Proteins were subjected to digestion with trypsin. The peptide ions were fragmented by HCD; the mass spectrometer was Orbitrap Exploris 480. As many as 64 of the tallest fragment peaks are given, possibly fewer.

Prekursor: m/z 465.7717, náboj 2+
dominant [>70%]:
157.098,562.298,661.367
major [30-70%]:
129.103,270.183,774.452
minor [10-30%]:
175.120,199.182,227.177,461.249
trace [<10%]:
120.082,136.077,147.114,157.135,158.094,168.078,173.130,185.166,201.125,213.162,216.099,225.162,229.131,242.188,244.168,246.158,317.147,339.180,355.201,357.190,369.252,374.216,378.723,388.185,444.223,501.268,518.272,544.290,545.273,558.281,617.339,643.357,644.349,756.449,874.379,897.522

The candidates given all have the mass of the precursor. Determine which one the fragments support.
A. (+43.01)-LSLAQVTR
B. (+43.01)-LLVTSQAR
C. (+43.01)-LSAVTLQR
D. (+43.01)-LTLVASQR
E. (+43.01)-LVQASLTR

Answer: B
How many b and y ions does each candidate match? 3 for A, 10 for B, 3 for C, 4 for D and 3 for E.

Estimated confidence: 0.85
Assigned peaks:
mz,ion
129.103,a1
157.098,b1
158.094,y1-NH3
173.130,internal VT-CO
175.120,y1
185.166,internal LV-CO
201.125,internal VT
213.162,internal LV
216.099,internal SQ
229.131,y2-NH3
242.188,a2
246.158,y2
270.183,b2
317.147,internal TSQ
357.190,y3-NH3
369.252,b3
374.216,y3
378.723,y7-H2O²⁺
388.185,internal TSQA
444.223,y4-NH3
461.249,y4
544.290,y5-H2O
545.273,y5-NH3
562.298,y5
643.357,y6-H2O
661.367,y6
774.452,y7